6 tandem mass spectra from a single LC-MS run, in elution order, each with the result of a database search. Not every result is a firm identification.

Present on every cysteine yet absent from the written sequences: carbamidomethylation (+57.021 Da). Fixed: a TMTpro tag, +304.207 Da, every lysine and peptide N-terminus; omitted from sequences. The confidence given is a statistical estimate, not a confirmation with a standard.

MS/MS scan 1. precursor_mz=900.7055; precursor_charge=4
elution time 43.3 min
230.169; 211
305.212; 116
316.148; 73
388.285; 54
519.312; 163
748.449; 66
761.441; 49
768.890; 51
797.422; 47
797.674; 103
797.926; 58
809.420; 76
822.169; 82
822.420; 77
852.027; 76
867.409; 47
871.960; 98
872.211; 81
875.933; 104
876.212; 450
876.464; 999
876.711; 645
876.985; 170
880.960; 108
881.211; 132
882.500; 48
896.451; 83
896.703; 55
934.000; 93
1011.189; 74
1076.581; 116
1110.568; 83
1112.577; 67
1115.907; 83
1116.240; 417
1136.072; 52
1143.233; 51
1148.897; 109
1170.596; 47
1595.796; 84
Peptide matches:
- KGAGDGS(+79.97)DEEVDGKADGAEAKPAE (0.90)
Precursor error: -6.0 ppm
Assignments: 316.148 [y3] | 748.449 [y4] | 1076.581 [y8] | 934.000 [y13++] | 1112.577 [y16++] | 519.312 [b5++] | 867.409 [b11++] | 768.890 [b10-H3PO4++] | 875.933 [b12-H3PO4++] | 876.212 [p-H3PO4++++] | 896.451 [p-NH3++++] | 305.212 [whole tag] | 876.464 [p-H3PO4++++ isotope] | 876.711 [p-H3PO4++++ 2nd isotope] | 896.703 [p-NH3++++ isotope]

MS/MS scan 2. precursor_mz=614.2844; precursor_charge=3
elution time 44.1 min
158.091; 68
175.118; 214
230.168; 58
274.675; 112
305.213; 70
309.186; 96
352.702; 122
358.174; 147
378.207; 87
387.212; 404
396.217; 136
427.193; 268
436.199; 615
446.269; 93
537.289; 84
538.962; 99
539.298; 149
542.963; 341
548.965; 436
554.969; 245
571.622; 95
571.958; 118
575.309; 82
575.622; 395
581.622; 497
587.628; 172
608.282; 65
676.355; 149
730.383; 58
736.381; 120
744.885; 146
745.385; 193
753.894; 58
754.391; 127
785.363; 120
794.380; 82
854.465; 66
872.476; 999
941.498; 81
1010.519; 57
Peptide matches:
- SRS(+79.97)SS(+79.97)PVTELASR (0.75)
- S(+79.97)RSSS(+79.97)PVTELASR (0.15)
- SRSS(+79.97)S(+79.97)PVTELASR (0.05)
Assignments (best match): 175.118 [y1] | 446.269 [y4] | 575.309 [y5] | 676.355 [y6] | 872.476 [y8] | 274.675 [b2++] | 358.174 [b3++] | 158.091 [y1-NH3] | 854.465 [y8-H2O] | 941.498 [y9-H3PO4] | 309.186 [b3-H3PO4++] | 352.702 [b4-H3PO4++] | 436.199 [b5-H3PO4++] | 581.622 [p-H3PO4+++] | 608.282 [p-H2O+++] | 305.213 [whole tag]

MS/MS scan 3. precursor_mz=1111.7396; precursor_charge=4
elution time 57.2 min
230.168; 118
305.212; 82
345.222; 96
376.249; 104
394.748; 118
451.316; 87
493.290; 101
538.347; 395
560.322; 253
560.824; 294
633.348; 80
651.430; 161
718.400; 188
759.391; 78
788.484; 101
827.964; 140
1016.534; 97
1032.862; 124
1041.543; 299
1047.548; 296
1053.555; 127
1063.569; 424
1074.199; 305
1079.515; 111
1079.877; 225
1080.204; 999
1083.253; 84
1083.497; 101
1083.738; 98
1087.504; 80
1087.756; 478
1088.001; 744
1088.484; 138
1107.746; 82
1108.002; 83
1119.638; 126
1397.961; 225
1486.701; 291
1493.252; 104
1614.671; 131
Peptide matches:
- AEQGS(+79.97)EEEGEGEEEEEEGGESKADDPYAHLSK (0.80)
- AEQGSEEEGEGEEEEEEGGES(+79.97)KADDPYAHLSK (0.10)
Assignments (best match): 451.316 [y1] | 538.347 [y2] | 651.430 [y3] | 788.484 [y4] | 394.748 [y4++] | 1119.638 [y7] | 560.322 [y7++] | 1063.569 [y14++] | 376.249 [b1] | 633.348 [b3] | 759.391 [b5-H3PO4] | 305.212 [whole tag] | 560.824 [y7++ isotope]

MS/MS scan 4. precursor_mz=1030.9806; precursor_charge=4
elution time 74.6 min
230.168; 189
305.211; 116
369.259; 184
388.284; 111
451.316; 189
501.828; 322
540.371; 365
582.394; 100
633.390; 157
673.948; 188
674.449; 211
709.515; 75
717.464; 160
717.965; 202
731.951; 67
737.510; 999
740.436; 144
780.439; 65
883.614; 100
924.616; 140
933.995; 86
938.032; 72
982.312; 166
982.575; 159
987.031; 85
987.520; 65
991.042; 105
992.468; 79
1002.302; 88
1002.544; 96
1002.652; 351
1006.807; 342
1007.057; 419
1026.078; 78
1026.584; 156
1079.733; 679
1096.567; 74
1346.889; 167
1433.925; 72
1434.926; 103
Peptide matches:
- SIS(+79.97)CEEATCSDTSESILEEEPQENQKK (0.40)
- S(+79.97)ISCEEATCSDTSESILEEEPQENQKK (0.20)
Assignments (best match): 451.316 [y1] | 883.614 [y2] | 740.436 [y7++] | 933.995 [y10++] | 992.468 [b6-H3PO4]

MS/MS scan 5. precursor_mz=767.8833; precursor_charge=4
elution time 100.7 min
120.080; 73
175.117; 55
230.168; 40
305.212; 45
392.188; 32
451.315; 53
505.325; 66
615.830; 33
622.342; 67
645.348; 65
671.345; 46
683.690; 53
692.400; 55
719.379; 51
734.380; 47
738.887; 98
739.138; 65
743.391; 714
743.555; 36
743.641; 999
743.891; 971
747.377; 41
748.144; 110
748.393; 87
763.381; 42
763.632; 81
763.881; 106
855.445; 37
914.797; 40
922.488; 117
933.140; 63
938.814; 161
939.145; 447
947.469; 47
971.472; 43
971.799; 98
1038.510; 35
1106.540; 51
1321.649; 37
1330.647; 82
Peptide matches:
- SLPELDRDKSDS(+79.97)DTEGLLFSR (0.75)
- SLPELDRDKS(+79.97)DSDTEGLLFSR (0.15)
Assignments (best match): 175.117 [y1] | 692.400 [y6] | 922.488 [y8] | 505.325 [b2] | 615.830 [b8++] | 622.342 [b11+++] | 1330.647 [b18++] | 392.188 [y3-NH3] | 1106.540 [y10-H3PO4] | 1321.649 [b18-H2O++] | 743.391 [p-H3PO4++++] | 763.381 [p-H2O++++] | 763.632 [p-NH3++++] | 120.080 [immonium F] | 305.212 [whole tag] | 743.641 [p-H3PO4++++ isotope] | 743.891 [p-H3PO4++++ 2nd isotope] | 763.881 [p-NH3++++ isotope]

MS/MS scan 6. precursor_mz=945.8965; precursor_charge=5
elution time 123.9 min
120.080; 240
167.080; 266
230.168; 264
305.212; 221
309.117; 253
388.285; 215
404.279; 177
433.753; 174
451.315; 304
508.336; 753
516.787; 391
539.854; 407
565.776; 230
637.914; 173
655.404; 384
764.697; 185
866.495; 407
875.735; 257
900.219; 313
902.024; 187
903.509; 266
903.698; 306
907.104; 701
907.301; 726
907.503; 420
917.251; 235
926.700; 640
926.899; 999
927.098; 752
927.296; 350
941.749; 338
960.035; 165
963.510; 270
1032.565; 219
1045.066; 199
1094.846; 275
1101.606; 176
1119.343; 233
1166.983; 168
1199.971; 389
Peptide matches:
- VLKEPVNLEGDDTSLIHGKIPS(+79.97)EMPS(+79.97)PNFGK (0.40)
- VLKEPVNLEGDDTS(+79.97)LIHGKIPSEMPS(+79.97)PNFGK (0.35)
- VLKEPVNLEGDDT(+79.97)SLIHGKIPSEMPS(+79.97)PNFGK (0.10)
Assignments (best match): 451.315 [y1] | 508.336 [y2] | 655.404 [y3] | 866.495 [y5] | 433.753 [y5++] | 565.776 [y7++] | 404.279 [b1] | 539.854 [b4++] | 637.914 [b6++] | 902.024 [b11++] | 1032.565 [y7-H3PO4] | 516.787 [y7-H3PO4++] | 1045.066 [b14-NH3++] | 1101.606 [b15-NH3++] | 120.080 [immonium F] | 305.212 [whole tag]

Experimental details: Organisms in this study: Homo sapiens and Bos taurus. The study develops a post-labelling treatment to reverse over-labelling of serine, threonine and tyrosine residues by NHS-ester isobaric (TMT) reagents, aiming to improve identification and quantitation. A BSA/casein digest was treated with methanol, ammonium hydroxide, hydroxylamine or methylamine, and TMTpro-labelled Expi293 human cell peptides were quenched with Tris, hydroxylamine or methylamine, then pooled and phospho-enriched to test compatibility with phosphopeptides. Recorded for this sample: strain: Expi293; material: cell line tryptic peptides; treatment: pooled quench conditions; extract: phosphopeptide enriched (Zr IMAC); pooled channels: Tris, hydroxylamine, methylamine quench. The peptides come from proteins digested with trypsin. Precursors were fragmented using HCD; instrument: Orbitrap Ascend.